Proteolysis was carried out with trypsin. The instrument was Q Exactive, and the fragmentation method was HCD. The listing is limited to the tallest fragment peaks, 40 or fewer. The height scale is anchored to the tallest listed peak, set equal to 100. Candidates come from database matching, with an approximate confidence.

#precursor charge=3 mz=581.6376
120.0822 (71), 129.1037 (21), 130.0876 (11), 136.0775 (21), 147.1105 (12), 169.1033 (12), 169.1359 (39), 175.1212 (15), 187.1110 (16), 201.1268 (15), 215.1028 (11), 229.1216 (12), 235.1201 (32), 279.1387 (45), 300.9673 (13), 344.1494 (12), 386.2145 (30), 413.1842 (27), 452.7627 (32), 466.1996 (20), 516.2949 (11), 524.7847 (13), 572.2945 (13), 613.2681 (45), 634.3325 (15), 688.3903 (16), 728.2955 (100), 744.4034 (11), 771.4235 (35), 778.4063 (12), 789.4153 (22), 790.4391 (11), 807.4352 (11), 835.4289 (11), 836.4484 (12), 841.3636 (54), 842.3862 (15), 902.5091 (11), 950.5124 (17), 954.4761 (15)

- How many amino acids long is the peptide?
  A total of 15 residues.

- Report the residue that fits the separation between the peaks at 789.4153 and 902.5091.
  Gap: 113.0938 | Match: leucine or isoleucine (L/I) | Residue mass: 113.0841

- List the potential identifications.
  PHPAITATLLDFMC(cam)R, probability 99%

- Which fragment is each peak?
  {"175.1212": "y1", "466.1996": "y3", "613.2681": "y4", "728.2955": "y5", "841.3636": "y6", "954.4761": "y7", "235.1201": "b2", "516.2949": "b5", "688.3903": "b7", "789.4153": "b8", "902.5091": "b9", "771.4235": "b8-H2O", "386.2145": "b8-H2O^2", "229.1216": "int(LD)", "120.0822": "F immonium"}